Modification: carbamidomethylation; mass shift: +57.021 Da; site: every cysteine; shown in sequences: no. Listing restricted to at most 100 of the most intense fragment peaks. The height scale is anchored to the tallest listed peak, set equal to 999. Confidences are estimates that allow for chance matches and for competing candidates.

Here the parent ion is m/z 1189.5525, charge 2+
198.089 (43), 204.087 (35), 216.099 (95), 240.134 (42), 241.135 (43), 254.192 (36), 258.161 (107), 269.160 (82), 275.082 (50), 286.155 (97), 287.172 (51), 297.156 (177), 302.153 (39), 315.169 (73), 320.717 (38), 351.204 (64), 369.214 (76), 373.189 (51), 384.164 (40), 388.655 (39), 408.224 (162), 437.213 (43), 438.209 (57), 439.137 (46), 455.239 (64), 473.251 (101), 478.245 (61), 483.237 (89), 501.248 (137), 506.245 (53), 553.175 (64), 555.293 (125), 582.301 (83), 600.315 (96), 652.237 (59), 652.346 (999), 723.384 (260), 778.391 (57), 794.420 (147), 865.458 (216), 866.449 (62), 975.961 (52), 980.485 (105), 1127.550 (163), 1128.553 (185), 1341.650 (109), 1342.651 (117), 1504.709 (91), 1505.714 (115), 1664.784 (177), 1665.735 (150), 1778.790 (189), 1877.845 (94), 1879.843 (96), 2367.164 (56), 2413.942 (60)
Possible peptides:
1. AGSVWVNCYDVFDAAAPFGGFK | 0.99
Mods: only the fixed ones
Precursor mass error: +2.8 ppm
Matched intensity: 75%
Bond coverage: 15 of 21
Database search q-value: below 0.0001
Neutral mass: 2377.090 Da
Annotated peaks:
* 198.089 = b3-18
* 216.099 = b3
* 240.134 = int. AAP
* 258.161 = int. VW-28
* 275.082 = int. NC
* 286.155 = int. VW
* 287.172 = a4
* 297.156 = b4-18
* 302.153 = int. PFG
* 315.169 = b4
* 351.204 = y3
* 373.189 = int. SVW
* 408.224 = y4
* 473.251 = a5
* 483.237 = b5-18
* 501.248 = b5
* 553.175 = int. NCYD
* 555.293 = y5
* 582.301 = b6-18
* 600.315 = b6
* 652.346 = y6
* 723.384 = y7
* 794.420 = y8
* 865.458 = y9
* 980.485 = y10
* 1127.550 = y11
* 1128.553 = y11 M+1
* 1341.650 = y13
* 1342.651 = y13 M+1
* 1504.709 = y14
* 1505.714 = y14 M+1
* 1778.790 = y16
* 1877.845 = y17

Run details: Proteins were cut into peptides with trypsin. These are HCD spectra.